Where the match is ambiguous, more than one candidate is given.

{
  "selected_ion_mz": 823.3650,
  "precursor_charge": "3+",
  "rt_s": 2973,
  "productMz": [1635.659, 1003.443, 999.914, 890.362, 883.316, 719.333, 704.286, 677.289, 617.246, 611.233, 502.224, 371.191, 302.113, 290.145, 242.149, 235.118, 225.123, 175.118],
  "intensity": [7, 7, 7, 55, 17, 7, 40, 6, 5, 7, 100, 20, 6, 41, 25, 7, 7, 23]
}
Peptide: LQEVPHEGPM(ox)CDLLWSDPDDR (firm, 98%)
Mass error: -2.1 ppm; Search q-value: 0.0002; Order taken from the database: L1-Q2, P5-E7, G8-L13, P18-D19
Fragment assignments: y1+ = 175.118 | b2-NH3+ = 225.123 | internal PH = 235.118 | b2+ = 242.149 | y2+ = 290.145 | internal GPM(ox) = 302.113 | b3+ = 371.191 | y4+ = 502.224 | y5+ = 617.246 | y6+ = 704.286 | y7+ = 890.362 | y17++ = 999.914 | y8+ = 1003.443 | y14+ = 1635.659

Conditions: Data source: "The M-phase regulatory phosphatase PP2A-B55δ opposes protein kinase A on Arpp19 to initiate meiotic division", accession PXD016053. Taxonomy: Xenopus laevis. Peptides were produced with trypsin as the protease. The spectra were recorded on Q Exactive Plus.